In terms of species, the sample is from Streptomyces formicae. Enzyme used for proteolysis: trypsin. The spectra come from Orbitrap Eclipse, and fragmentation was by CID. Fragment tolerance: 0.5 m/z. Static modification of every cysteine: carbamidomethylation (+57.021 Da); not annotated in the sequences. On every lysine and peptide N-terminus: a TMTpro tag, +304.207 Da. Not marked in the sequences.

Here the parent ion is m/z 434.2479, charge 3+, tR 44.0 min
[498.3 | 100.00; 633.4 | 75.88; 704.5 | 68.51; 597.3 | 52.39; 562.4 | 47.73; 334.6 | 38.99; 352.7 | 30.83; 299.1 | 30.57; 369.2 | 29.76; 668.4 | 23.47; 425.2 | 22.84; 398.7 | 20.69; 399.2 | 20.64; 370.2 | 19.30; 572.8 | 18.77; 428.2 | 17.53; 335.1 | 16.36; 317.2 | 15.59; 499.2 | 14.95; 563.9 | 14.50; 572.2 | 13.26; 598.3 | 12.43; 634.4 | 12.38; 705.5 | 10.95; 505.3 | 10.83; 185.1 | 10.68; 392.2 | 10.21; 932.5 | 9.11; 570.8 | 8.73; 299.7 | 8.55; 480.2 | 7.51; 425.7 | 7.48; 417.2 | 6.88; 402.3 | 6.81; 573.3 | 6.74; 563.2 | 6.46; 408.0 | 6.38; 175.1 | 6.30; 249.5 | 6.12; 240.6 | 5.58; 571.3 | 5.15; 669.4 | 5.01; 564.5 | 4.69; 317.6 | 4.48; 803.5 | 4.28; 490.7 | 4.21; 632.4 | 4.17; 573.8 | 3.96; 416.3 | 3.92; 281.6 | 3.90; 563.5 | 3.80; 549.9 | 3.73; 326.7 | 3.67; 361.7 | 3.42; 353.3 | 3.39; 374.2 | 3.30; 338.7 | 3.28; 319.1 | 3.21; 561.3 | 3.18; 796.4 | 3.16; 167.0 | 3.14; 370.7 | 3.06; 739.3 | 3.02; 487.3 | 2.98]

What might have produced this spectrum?
LSGANLHER 95%

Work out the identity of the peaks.
175.1	y1
668.4	y5
334.6	y5 2+
739.3	y6
796.4	y7
398.7	y7 2+
505.3	b2
562.4	b3
633.4	b4
317.2	b4 2+
374.2	b5 2+
563.9	b8 2+
487.3	b2-H2O
428.2	prec-H2O 3+
563.2	b3 13C
634.4	b4 13C
669.4	y5 13C

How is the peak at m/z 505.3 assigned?
Peak at m/z 505.3, assigned b2: the first 2 residues (LS), charge 1+.